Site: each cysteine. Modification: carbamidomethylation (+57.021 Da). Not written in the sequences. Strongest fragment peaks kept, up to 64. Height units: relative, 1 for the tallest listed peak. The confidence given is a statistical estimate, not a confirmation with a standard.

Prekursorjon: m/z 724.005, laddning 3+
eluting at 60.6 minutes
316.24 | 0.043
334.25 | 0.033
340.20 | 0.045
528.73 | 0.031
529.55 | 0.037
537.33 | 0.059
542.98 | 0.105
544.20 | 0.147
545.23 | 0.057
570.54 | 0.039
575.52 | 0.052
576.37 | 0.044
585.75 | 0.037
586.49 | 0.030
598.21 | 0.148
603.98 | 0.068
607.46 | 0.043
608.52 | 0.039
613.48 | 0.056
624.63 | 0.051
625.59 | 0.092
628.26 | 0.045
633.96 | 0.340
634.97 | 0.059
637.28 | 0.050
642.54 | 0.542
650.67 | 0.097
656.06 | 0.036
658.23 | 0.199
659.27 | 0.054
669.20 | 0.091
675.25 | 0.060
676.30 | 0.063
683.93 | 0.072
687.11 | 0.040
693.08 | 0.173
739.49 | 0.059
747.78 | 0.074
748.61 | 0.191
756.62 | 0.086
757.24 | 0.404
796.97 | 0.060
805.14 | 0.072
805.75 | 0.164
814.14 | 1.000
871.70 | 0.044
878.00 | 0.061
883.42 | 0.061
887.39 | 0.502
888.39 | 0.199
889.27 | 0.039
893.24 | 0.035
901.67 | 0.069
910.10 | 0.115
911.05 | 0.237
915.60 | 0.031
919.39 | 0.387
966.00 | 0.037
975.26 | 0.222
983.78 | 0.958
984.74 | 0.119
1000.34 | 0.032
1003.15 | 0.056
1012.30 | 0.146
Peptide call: PSQGNNKNSENITQNPIEGE [99%]
Chemical formula: C87H140N28O37 | Monoisotopic mass: 2168.9934 Da | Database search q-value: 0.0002 | Source protein: Uncharacterized protein C12G12.07c (SPAC12G12.07c, Q09871) | Taxon: Schizosaccharomyces pombe | Neutral mass: 2168.993 Da
Ion assignments: 528.73 [b(10)^2] | 544.20 [y(5)] | 545.23 [y(5)+i] | 585.75 [b(11)^2] | 598.21 [b(6)] | 642.54 [b(12)^2] | 658.23 [y(6)] | 659.27 [y(6)+i] | 693.08 [b(13)^2] | 757.24 [b(14)^2] | 814.14 [b(15)^2] | 887.39 [y(8)] | 888.39 [y(8)+i] | 910.10 [b(17)-18^2] | 919.39 [b(17)^2] | 983.78 [b(18)^2] | 1000.34 [y(9)] | 1012.30 [b(19)^2]

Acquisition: Taxon: Schizosaccharomyces pombe OY26. The sample: strain: oy26; material: whole cell lysate; extract: in-gel digest with GluC. Digestion of the proteins employed Glu-C. Instrument used: LTQ Orbitrap Elite. Fragmentation used: CID. Low-resolution MS/MS; allow 0.5 m/z on fragment masses.